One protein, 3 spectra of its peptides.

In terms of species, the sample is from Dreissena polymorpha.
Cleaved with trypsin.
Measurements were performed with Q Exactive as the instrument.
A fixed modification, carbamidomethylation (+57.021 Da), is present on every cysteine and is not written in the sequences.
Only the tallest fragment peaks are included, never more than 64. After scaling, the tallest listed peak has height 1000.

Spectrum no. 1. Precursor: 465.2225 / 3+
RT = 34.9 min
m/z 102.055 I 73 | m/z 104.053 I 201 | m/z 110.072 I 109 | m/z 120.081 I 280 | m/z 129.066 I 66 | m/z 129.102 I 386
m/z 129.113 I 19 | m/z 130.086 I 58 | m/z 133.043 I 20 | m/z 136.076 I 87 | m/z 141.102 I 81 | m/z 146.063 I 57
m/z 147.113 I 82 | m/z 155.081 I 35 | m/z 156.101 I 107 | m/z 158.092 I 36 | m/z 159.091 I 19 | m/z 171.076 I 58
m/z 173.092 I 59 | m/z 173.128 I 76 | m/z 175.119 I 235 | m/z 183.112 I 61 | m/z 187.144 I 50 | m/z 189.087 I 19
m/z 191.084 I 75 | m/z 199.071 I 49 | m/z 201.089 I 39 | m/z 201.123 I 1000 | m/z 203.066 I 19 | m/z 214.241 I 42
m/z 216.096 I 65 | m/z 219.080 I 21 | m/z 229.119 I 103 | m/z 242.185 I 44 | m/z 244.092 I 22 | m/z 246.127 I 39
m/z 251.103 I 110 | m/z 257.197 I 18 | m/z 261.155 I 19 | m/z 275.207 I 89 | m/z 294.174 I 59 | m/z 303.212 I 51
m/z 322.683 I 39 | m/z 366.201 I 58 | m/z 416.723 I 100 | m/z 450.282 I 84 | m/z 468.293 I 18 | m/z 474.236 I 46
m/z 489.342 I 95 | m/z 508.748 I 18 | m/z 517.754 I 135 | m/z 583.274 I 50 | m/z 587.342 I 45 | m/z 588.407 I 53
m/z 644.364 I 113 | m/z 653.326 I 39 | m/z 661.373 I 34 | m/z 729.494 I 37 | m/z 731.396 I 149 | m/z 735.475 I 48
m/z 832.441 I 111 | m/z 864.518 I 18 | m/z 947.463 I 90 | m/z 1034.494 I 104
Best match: DIMSDTSGHFKR
How sure: 0.99
Labelled peaks:
104.053 immonium M
110.072 immonium H
120.081 immonium F
129.113 immonium R
158.092 y1-NH3+
171.076 internal-TS-H2O
175.119 y1+
189.087 internal-TS
191.084 internal-MS-CO
201.123 a2+
203.066 internal-SD
219.080 internal-MS
229.119 b2+
294.174 y4++
303.212 y2+
322.683 y5++
366.201 y6++
416.723 y7++
450.282 y3+
474.236 y8++
508.748 y9-H2O++
517.754 y9++
583.274 y10++
587.342 y4+
644.364 y5+
731.396 y6+
832.441 y7+
947.463 y8+
1034.494 y9+
Likely co-fragmented peptide: TNAENEFVTIKK, charge 3, m/z 465.25; its peaks: y1+ 147.113, b2+ 216.096, y2+ 275.207, y4+ 489.342, y5+ 588.407, y6+ 735.475, y7+ 864.518

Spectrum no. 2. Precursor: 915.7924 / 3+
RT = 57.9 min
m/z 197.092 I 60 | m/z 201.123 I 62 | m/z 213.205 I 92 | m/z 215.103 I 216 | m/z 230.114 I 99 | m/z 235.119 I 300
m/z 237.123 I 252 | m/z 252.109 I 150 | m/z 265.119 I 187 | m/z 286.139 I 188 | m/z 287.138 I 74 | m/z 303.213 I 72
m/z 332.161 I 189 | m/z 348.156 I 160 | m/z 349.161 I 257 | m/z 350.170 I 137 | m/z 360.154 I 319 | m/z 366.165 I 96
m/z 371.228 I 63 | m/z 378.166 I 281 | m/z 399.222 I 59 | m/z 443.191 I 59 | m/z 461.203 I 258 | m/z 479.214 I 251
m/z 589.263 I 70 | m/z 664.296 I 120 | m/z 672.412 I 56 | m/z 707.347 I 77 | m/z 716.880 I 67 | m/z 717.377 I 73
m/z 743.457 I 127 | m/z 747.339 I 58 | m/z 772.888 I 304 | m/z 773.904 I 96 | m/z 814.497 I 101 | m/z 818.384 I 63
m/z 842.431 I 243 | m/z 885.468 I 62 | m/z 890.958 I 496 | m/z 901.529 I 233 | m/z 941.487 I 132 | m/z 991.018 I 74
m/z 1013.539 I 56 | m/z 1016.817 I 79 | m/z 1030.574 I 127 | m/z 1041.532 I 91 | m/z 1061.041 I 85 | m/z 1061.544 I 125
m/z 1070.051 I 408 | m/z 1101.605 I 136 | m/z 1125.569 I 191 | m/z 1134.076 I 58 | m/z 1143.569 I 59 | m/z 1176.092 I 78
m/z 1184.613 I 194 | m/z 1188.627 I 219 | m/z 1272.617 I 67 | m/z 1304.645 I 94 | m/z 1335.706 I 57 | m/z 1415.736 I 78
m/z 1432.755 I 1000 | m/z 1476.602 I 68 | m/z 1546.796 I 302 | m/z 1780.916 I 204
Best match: [+42.0106]-ATYTQGTVTPHNPFSAESAAQQLRK
How sure: 0.99
Labelled peaks:
197.092 b2-H2O+
201.123 internal-TV
215.103 b2+
230.114 internal-TQ
235.119 internal-PH
237.123 internal-TY-CO
252.109 internal-HN
265.119 internal-TY
303.213 y2+
332.161 internal-PFS
348.156 internal-TYT-H2O
349.161 internal-PHN
350.170 a3+
360.154 b3-H2O+
366.165 internal-TYT
378.166 b3+
399.222 internal-TVTP
461.203 b4-H2O+
479.214 b4+
589.263 b5-H2O+
664.296 b6+
672.412 y5+
716.880 y13++
717.377 y13++ 13C
743.457 y6+
747.339 b7-H2O+
773.904 y14++
814.497 y7+
842.431 y15++
890.958 y16++
901.529 y8+
941.487 y17++
991.018 y18++
1013.539 y9-NH3+
1030.574 y9+
1041.532 y19++
1061.041 y20-H2O++
1061.544 y20-NH3++
1070.051 y20++
1101.605 y10+
1125.569 y21-NH3++
1134.076 y21++
1176.092 y22-NH3++
1184.613 y22++
1188.627 y11+
1335.706 y12+
1415.736 y13-NH3+
1432.755 y13+
1546.796 y14+
1780.916 y16+

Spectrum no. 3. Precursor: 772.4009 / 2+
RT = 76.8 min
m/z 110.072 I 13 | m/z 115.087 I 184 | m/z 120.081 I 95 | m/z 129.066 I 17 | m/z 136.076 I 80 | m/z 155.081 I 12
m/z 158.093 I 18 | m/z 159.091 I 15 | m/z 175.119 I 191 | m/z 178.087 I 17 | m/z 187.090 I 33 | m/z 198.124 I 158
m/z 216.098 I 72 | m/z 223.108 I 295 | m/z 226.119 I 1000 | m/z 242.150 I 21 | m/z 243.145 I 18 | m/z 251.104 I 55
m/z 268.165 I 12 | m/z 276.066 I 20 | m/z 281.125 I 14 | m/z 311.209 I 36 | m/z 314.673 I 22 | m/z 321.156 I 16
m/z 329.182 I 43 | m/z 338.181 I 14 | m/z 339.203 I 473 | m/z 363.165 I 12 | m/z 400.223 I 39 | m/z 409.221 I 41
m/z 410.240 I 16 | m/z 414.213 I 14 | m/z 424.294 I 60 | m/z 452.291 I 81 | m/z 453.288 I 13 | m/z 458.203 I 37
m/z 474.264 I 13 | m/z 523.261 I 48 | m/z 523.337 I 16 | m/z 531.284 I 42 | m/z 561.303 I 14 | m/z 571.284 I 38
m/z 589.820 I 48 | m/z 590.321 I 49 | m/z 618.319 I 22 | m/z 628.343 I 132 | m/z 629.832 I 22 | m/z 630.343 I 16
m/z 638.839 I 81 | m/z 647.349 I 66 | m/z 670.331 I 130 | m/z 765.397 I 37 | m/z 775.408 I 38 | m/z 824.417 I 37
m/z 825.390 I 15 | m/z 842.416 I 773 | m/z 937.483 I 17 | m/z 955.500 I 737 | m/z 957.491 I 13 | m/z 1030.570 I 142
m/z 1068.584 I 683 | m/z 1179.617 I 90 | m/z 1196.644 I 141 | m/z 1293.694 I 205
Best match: SYPQLLATFNAYR
How sure: 0.99
Labelled peaks:
120.081 immonium F
136.076 immonium Y
158.093 y1-NH3+
175.119 y1+
198.124 internal-PQ-CO
223.108 a2+
226.119 internal-PQ
242.150 internal-QL
251.104 b2+
321.156 y2-NH3+
338.181 y2+
339.203 internal-PQL
363.165 internal-TFN
409.221 y3+
452.291 internal-PQLL
458.203 b4-H2O+
523.261 y4+
571.284 b5-H2O+
589.820 y10-H2O++
590.321 y10-H2O++ 13C
638.839 y11-NH3++
647.349 y11++
670.331 y5+
825.390 y7-NH3+
842.416 y7+
937.483 y8-H2O+
955.500 y8+
1068.584 y9+
1179.617 y10-NH3+
1196.644 y10+
1293.694 y11+

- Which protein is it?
  Annexin (DPMN_055249, A0A9D4HQH4).

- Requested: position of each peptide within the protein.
  ATYTQGTVTPHNPFSAESAAQQLRK (2-26), DIMSDTSGHFKR (140-151), SYPQLLATFNAYR (202-214).

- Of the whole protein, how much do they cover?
  50 out of 319 residues (16%).